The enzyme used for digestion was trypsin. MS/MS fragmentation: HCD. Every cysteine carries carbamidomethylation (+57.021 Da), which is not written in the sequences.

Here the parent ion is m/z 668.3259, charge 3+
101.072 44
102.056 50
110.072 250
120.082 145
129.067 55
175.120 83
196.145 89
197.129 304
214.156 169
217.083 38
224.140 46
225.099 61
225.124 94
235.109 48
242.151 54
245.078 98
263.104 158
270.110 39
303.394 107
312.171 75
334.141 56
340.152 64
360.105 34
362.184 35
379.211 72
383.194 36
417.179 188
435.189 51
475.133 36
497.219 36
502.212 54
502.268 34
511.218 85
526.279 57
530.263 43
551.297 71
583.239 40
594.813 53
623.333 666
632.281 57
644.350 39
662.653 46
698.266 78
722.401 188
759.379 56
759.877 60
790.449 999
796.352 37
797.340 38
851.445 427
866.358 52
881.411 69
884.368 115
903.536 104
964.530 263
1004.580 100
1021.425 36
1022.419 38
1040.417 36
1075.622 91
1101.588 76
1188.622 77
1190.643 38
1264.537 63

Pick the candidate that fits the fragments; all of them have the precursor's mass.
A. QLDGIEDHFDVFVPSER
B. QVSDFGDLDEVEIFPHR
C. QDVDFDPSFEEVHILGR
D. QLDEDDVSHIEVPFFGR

Candidate D, QLDEDDVSHIEVPFFGR.

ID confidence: secure
Fragment matches: 101.072 is a1, 102.056 is imm E, 110.072 is imm H, 120.082 is imm F, 175.120 is y1, 197.129 is internal VP, 214.156 is a2, 217.083 is internal DE-CO, 224.140 is b2-H2O, 225.099 is internal SH, 225.124 is b2-NH3, 242.151 is b2, 245.078 is internal DE, 312.171 is y5++, 340.152 is b3-NH3, 360.105 is internal DED, 362.184 is y3-NH3, 379.211 is y3, 475.133 is internal DEDD, 511.218 is b9-H2O++, 526.279 is y4, 551.297 is y9++, 583.239 is b5-H2O, 594.813 is y10++, 623.333 is y5, 632.281 is b11-H2O++, 644.350 is y11++, 662.653 is prec-NH3+++, 698.266 is b6-H2O, 722.401 is y6, 759.379 is y13++, 759.877 is y13++ isotope, 797.340 is b7-H2O, 851.445 is y7, 881.411 is y15++, 884.368 is b8-H2O, 964.530 is y8, 1021.425 is b9-H2O, 1022.419 is b9-NH3, 1101.588 is y9, 1188.622 is y10, 1264.537 is b11-NH3